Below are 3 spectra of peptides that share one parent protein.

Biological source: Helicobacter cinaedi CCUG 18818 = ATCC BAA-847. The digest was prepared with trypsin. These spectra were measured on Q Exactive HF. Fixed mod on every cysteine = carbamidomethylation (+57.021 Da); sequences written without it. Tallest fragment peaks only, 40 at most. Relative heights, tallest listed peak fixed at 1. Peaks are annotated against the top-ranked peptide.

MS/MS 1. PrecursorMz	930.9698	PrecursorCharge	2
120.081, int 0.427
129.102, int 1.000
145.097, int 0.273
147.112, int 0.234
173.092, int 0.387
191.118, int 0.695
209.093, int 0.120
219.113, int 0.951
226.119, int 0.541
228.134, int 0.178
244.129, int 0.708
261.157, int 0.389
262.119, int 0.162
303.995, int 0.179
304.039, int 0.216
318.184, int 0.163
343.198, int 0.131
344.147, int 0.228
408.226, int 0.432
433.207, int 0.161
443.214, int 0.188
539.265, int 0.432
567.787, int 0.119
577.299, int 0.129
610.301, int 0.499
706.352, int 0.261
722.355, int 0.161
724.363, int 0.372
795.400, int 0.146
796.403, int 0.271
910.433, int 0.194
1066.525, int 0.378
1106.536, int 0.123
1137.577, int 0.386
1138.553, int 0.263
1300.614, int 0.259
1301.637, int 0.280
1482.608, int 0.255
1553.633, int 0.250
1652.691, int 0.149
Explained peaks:
y1 +K: 147.112
y2 +N: 261.157
y3 +F: 408.226
y4 +M: 539.265
y5 +A: 610.301
y7 +SV: 796.403
y8 +N: 910.433
y10 +GV: 1066.525
y11 +A: 1137.577
y12 +Y: 1300.614
b2 +AF: 219.113
b3 +V: 318.184
b4 +D: 433.207
b6 +KY: 724.363
b7 +A: 795.400
y1-H2O: 129.102
y2-NH3: 244.129
b6-H2O: 706.352
b11-H2O++: 567.787
a2: 191.118
int. AGV: 228.134
int. FN: 262.119
int. VDK: 343.198
immonium F: 120.081
Possible sequences:
1) AFVDKYAGVNSVAMFNK (confident, 99%)

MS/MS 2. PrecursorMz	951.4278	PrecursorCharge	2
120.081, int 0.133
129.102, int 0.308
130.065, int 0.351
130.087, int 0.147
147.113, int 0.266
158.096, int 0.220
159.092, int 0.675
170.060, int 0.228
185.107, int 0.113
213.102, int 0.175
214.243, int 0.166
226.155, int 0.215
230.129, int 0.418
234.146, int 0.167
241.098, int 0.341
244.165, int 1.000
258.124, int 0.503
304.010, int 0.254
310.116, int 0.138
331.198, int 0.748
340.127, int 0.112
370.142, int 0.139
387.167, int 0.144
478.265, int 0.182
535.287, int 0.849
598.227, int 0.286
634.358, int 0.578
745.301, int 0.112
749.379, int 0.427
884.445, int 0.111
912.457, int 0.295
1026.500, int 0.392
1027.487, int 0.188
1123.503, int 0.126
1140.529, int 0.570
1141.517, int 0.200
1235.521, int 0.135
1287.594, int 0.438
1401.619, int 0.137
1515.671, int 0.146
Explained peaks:
y1 +K: 147.113
y2 +P: 244.165
y3 +S: 331.198
y4 +F: 478.265
y5 +G: 535.287
y6 +V: 634.358
y7 +D: 749.379
y8 +Y: 912.457
y9 +N: 1026.500
y10 +N: 1140.529
y11 +F: 1287.594
y13 +NN: 1515.671
b2 +WA: 258.124
b3 +E: 387.167
y1-H2O: 129.102
y1-NH3: 130.087
y2-H2O: 226.155
y10-NH3: 1123.503
b5-NH3: 598.227
b6-NH3: 745.301
a2: 230.129
immonium F: 120.081
immonium W: 159.092
Possible sequences:
1) WAENNFNNYDVGFSPK (confident, 99%)

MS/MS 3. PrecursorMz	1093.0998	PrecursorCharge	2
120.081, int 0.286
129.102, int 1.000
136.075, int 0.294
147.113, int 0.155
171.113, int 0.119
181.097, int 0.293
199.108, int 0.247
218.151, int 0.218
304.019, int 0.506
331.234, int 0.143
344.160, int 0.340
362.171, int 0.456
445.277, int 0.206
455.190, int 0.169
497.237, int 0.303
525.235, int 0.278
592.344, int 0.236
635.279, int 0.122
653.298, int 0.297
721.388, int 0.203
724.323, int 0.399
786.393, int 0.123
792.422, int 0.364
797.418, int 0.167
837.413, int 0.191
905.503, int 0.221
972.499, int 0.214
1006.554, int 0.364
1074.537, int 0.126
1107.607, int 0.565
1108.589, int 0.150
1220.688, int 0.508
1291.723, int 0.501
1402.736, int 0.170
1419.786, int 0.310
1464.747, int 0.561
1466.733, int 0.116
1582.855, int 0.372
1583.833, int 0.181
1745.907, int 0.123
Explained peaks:
y1 +K: 147.113
y2 +A: 218.151
y3 +L: 331.234
y4 +N: 445.277
y5 +F: 592.344
y6 +E: 721.388
y7 +A: 792.422
y8 +I: 905.503
y9 +T: 1006.554
y10 +T: 1107.607
y11 +L: 1220.688
y12 +A: 1291.723
y13 +Q: 1419.786
y14 +Y: 1582.855
y15 +Y: 1745.907
y17++ +PT: 972.499
y1-H2O: 129.102
int. PT-CO: 171.113
int. PT-H2O: 181.097
int. PT: 199.108
int. PTY-H2O: 344.160
int. PTY: 362.171
int. YYQ: 455.190
int. PTYY: 525.235
immonium F: 120.081
immonium Y: 136.075
Possible sequences:
1) KIPTYYQALTTIAEFNLAK (confident, 99%)

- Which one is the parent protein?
  Fungal lipase-like domain-containing protein (HCBAA847_1585, A0AAI8MNK8).

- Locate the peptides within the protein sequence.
  KIPTYYQALTTIAEFNLAK (52-70), WAENNFNNYDVGFSPK (71-86), AFVDKYAGVNSVAMFNK (293-309).

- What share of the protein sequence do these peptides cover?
  Coverage 11% (52/486 residues).